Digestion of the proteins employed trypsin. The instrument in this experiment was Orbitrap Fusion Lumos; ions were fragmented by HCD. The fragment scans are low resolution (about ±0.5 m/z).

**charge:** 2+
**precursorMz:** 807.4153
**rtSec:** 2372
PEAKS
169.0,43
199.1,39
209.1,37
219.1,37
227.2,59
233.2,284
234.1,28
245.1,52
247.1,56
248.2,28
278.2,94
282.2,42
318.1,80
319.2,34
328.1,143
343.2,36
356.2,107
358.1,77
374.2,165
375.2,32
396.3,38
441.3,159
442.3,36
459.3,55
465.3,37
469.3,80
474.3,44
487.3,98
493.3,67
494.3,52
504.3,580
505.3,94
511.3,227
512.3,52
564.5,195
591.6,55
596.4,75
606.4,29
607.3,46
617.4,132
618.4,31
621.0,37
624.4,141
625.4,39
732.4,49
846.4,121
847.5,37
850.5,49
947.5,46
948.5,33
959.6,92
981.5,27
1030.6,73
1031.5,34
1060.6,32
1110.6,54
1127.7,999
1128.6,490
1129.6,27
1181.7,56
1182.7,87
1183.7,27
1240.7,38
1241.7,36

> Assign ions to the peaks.
mz,ion
278.2,y2 +MK
504.3,y4 +PE
617.4,y5 +I
732.4,y6 +D
846.4,y7 +N
959.6,y8 +I
1030.6,y9 +A
1127.7,y10 +P
564.5,y10^2
1240.7,y11 +I
621.0,y11^2
227.2,b2 +EP
374.2,b3 +F
487.3,b4 +I
209.1,b2-H2O
356.2,b3-H2O
469.3,b4-H2O
199.1,a2
459.3,a4
375.2,b3 iso1
505.3,y4 iso1
618.4,y5 iso1
847.5,y7 iso1
1031.5,y9 iso1
1128.6,y10 iso1
1241.7,y11 iso1

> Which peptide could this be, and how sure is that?
EPFIPAINDIPEMK 99%

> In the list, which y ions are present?
y2, y4, y5, y6, y7, y8, y9, y10 and y11.

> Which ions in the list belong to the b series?
b2, b3 and b4.